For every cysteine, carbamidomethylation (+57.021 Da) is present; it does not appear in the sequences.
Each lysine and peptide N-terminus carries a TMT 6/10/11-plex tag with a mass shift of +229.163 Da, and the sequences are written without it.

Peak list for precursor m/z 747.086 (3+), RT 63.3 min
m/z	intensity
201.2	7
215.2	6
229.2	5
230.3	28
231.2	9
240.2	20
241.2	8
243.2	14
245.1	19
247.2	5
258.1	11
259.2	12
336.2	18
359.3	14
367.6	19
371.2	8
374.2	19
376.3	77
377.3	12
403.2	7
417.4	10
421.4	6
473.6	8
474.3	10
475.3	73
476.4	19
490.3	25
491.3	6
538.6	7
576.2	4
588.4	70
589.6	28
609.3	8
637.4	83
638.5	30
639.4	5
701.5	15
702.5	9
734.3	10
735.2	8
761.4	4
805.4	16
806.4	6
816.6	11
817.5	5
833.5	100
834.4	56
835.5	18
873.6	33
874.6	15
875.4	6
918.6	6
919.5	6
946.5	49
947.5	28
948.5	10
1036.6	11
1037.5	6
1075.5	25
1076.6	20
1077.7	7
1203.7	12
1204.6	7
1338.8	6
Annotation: 376.3 = y1 +K, 475.3 = y2 +V, 588.4 = y3 +L, 701.5 = y4 +I, 816.6 = y5 +D, 873.6 = y6 +G, 1036.6 = y7 +Y, 490.3 = b2 +EM, 637.4 = b3 +F, 734.3 = b4 +P, 833.5 = b5 +V, 417.4 = b5^2+, 946.5 = b6 +I, 1075.5 = b7 +E, 538.6 = b7^2+, 1203.7 = b8 +Q, 609.3 = a3, 805.4 = a5, 918.6 = a6, 359.3 = b1 or y1-NH3, 377.3 = y1 iso1, 476.4 = y2 iso1, 491.3 = b2 iso1, 638.5 = b3 iso1, 834.4 = b5 iso1, 874.6 = y6 iso1, 947.5 = b6 iso1, 1037.5 = y7 iso1, 1076.6 = b7 iso1, 1204.6 = b8 iso1
Proposed peptide: EMFPVIEQYGDILVK
How sure: 99%
Mods: only the fixed ones; Elemental formula: C99[13C]8H169N19[15N]2O28S; Cleavages seen: 13 of 14; Residues the ladder does not order: E1-M2

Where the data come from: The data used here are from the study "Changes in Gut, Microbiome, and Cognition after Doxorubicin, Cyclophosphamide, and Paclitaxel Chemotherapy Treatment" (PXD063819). Sample organism: Mus musculus. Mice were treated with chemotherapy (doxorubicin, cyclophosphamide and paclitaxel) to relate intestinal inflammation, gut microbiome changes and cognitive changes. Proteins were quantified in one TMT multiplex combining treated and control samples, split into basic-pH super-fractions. The peptides come from proteins digested with trypsin. Spectrometer: Orbitrap Eclipse. MS2 resolution: low (0.5 m/z tolerance).